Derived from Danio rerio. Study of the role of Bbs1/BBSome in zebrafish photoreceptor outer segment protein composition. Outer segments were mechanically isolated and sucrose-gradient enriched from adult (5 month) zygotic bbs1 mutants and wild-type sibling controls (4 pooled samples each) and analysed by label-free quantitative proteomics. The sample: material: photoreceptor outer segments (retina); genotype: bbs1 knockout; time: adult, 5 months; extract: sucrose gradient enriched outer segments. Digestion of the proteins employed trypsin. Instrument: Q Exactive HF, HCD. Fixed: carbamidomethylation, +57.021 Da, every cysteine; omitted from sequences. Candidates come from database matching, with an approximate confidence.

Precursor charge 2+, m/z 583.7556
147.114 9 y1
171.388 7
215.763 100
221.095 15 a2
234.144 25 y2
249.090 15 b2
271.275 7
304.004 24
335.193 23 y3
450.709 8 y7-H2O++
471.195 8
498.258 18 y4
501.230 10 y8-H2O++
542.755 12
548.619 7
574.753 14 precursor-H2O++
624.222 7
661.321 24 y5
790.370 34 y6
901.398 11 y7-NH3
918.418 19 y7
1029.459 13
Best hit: M[Oxidation]TQEYYTSK 0.99
PTMs: oxidation on M1
Elemental formula: C50H75N11O19S
Precursor error: +0.4 ppm
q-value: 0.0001
From protein: Inositol polyphosphate 5-phosphatase Ka isoform X1 (inpp5ka, A0A8M3AHJ9)
Protein positions: 385-393
Taxon: Danio rerio
Order not shown by the fragments: M1-T2